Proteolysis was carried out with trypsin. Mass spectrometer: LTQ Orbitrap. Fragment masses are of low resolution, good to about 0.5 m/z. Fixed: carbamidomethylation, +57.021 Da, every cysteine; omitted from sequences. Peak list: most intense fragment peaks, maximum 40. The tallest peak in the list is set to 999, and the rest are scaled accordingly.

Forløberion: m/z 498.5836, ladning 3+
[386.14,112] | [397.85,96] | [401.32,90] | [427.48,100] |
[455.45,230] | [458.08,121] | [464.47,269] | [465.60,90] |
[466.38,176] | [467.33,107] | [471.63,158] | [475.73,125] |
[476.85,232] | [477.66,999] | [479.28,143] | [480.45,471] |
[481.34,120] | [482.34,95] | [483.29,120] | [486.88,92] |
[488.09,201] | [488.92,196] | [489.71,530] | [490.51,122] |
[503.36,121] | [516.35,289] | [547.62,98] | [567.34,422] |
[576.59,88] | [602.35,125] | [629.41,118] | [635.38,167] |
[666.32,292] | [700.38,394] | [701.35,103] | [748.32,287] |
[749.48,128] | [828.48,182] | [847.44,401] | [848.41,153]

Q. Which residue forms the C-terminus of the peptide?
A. R = arginine.

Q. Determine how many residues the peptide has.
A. It has 13 residues.

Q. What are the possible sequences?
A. REDDIAKVTSGM[+15.9949]R
ID confidence: almost certain

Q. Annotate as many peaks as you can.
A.
489.71  y9(2+)
567.34  y5
700.38  b6
666.32  y6
516.35  b4
464.47  b8(2+)
455.45  b8-H2O(2+)
828.48  b7
466.38  y4
629.41  b5
701.35  b6+i
547.62  y10(2+)
397.85  y7(2+)
401.32  b3

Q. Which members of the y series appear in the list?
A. y4, y5, y6, y7, y9 and y10.

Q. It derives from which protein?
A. Xanthine dehydrogenase/oxidase (Xdh, Q00519), residues 429 to 441.